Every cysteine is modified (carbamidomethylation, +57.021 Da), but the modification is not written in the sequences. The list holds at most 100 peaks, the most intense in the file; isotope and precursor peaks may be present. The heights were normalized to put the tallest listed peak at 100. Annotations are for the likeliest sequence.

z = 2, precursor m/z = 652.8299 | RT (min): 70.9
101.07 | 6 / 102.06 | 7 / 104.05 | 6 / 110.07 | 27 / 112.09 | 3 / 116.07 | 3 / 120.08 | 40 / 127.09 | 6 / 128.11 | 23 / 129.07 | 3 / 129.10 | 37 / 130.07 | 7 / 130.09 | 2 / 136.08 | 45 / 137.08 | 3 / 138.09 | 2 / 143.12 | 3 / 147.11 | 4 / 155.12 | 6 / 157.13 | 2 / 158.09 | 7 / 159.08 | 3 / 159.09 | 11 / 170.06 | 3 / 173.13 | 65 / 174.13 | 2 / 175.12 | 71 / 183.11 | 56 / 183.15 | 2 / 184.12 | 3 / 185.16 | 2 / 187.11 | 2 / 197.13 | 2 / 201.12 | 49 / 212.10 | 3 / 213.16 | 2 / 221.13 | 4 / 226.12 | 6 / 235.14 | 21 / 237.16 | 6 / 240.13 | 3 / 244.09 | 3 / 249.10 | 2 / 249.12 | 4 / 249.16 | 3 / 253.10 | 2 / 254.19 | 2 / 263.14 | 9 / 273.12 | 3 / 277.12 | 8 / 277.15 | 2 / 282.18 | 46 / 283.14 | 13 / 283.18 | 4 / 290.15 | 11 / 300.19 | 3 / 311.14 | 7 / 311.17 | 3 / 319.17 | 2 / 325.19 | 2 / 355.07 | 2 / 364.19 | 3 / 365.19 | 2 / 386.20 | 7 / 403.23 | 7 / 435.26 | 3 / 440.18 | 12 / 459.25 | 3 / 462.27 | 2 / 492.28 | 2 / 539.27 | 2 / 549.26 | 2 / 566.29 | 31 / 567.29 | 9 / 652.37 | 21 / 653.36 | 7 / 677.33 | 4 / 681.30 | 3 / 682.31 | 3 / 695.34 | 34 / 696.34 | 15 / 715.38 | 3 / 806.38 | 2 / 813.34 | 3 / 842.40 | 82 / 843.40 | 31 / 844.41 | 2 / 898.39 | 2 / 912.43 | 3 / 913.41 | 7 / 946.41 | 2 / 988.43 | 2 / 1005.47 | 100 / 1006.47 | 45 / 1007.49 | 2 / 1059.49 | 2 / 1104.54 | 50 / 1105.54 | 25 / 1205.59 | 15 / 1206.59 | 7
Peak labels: 175.12 = y1 +R, 290.15 = y2 +D, 403.23 = y3 +L, 566.29 = y4 +Y, 695.34 = y5 +E, 842.40 = y6 +F, 1005.47 = y7 +Y, 1104.54 = y8 +V, 1205.59 = y9 +T, 201.12 = b2 +VT, 300.19 = b3 +V, 158.09 = y1-NH3, 273.12 = y2-NH3, 386.20 = y3-NH3, 549.26 = y4-NH3, 677.33 = y5-H2O, 988.43 = y7-NH3, 183.11 = b2-H2O, 282.18 = b3-H2O, 173.13 = a2, 235.14 = int(VY-CO), 249.12 = int(FE-CO), 263.14 = int(VY), 277.12 = int(FE), 283.14 = int(YF-CO), 311.14 = int(YF), 364.19 = int(TVY), 440.18 = int(YFE), 102.06 = Imm-E, 112.09 = Imm-R-NH3, 120.08 = Imm-F, 136.08 = Imm-Y, 137.08 = Imm-Y isotope, 174.13 = a2 isotope, 184.12 = b2-H2O isotope, 567.29 = y4 isotope, 696.34 = y5 isotope, 843.40 = y6 isotope, 844.41 = y6 2nd isotope, 1006.47 = y7 isotope, 1105.54 = y8 isotope, 1206.59 = y9 isotope
What it could be:
#1 VTVYFEYLDR (confident, 99%)
Modifications: none
Chemical formula: C62H89N13O18
Calculated monoisotopic mass: 1303.6449 Da
Explained intensity: 77%
Bond coverage: 9 of 9
Measured neutral mass: 1303.645 Da
Residues whose order the peaks leave open: none

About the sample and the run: The sample under study is from Dreissena polymorpha. Proteolysis was carried out with trypsin. Acquisition was done on Q Exactive HF.